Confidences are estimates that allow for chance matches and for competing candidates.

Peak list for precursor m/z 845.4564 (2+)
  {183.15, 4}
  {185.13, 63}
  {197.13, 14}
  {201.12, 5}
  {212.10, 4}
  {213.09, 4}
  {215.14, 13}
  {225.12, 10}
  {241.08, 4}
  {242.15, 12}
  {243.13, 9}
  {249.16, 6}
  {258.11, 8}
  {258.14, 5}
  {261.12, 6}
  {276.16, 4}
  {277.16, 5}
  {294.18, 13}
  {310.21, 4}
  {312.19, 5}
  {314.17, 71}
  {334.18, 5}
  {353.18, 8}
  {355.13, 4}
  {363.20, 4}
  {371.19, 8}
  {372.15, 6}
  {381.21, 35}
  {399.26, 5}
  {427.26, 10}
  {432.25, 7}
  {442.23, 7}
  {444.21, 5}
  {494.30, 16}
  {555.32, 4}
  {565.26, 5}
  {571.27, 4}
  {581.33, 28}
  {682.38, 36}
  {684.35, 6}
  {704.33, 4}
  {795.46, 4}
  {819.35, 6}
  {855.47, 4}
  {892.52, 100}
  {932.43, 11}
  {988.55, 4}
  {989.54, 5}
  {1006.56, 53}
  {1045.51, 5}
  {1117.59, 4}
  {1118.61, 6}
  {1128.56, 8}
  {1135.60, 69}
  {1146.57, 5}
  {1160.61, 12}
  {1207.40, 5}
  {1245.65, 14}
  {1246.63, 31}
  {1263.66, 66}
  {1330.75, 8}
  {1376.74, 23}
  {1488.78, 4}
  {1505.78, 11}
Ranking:
1) ALEIQENPITSISFK (high)
Modifications: none; Precursor error: -0.2 ppm; Backbone bonds with an ion: 12 of 14; Protein: Adenylate cyclase (CYR1, P08678); Location: 1021-1035; Organism: Saccharomyces cerevisiae; Precursor neutral mass: 1688.898 Da; Order taken from the database: A1-L2, F14-K15
Peak identities: 892.52 [y8+] | 314.17 [b3+] | 1135.60 [y10+] | 1263.66 [y11+] | 185.13 [b2+] | 1006.56 [y9+] | 682.38 [y6+] | 381.21 [y3+] | 1246.63 [y11-NH3+] | 581.33 [y5+] | 1376.74 [y12+] | 494.30 [y4+] | 1245.65 [y11-H2O+] | 197.13 [IT-H2O internal] | 215.14 [IT internal] | 294.18 [y2+] | 242.15 [IQ internal] | 1505.78 [y13+] | 225.12 [LE-H2O internal] | 427.26 [b4+] | 243.13 [LE internal] | 258.11 [QE internal] | 371.19 [EIQ internal] | 353.18 [EIQ-H2O internal] | 372.15 [QEN internal] | 684.35 [b6+] | 277.16 [y2-NH3+] | 989.54 [y9-NH3+] | 399.26 [a4+] | 312.19 [PIT internal] | 201.12 [SI internal] | 988.55 [y9-H2O+] | 363.20 [y3-H2O+] | 555.32 [b5+] | 795.46 [y7+] | 1117.59 [y10-H2O+] | 212.10 [NP internal]

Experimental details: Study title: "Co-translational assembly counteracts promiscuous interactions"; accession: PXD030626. Sample from Saccharomyces cerevisiae. Strep-Tactin affinity pull-down eluates reduced (TCEP), alkylated (IAA), S-trap tryptic digestion, OASIS desalting; nano-LC C18 (50 cm) 90 min gradient, data-dependent HCD on Orbitrap Fusion Lumos. Conditions of this sample: material: affinity pull-down eluate. The digestion used trypsin. Mass spectrometer: Orbitrap Fusion Lumos. These are deconvoluted peaks, so an ion of higher charge, the precursor included, can appear at its 1+ m/z.